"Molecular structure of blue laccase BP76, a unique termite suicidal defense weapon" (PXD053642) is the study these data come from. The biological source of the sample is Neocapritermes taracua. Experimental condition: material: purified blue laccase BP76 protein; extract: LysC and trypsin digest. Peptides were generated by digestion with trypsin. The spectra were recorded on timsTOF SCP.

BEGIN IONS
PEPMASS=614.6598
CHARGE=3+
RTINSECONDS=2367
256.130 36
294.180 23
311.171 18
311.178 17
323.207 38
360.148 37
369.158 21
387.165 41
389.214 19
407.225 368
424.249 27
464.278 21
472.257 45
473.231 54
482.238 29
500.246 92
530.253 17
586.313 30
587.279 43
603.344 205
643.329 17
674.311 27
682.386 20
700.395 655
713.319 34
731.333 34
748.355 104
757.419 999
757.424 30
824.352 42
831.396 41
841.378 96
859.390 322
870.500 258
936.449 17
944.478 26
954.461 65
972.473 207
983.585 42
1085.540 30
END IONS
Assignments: 256.13 b3, 294.18 internal PPV, 360.15 internal SSGQ, 369.16 b4-H2O, 387.17 b4, 389.21 y3-H2O, 407.23 y3, 472.26 a5, 482.24 b5-H2O, 500.25 b5, 586.31 y5-NH3, 587.28 b6, 603.34 y5, 674.31 b7, 700.40 y6, 713.32 b8-H2O, 731.33 b8, 757.42 y7, 831.40 a9, 841.38 b9-H2O, 859.39 b9, 870.50 y8, 944.48 a10, 954.46 b10-H2O, 972.47 b10, 983.59 y9
Putative peptide: GPTMLSSGQLIGPPVPYK
Confidence: very high
Monoisotopic mass: 1840.9757 Da; Bond coverage: 12 of 17; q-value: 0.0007; Order taken from the database: G1-T3, P14-V15, P16-K18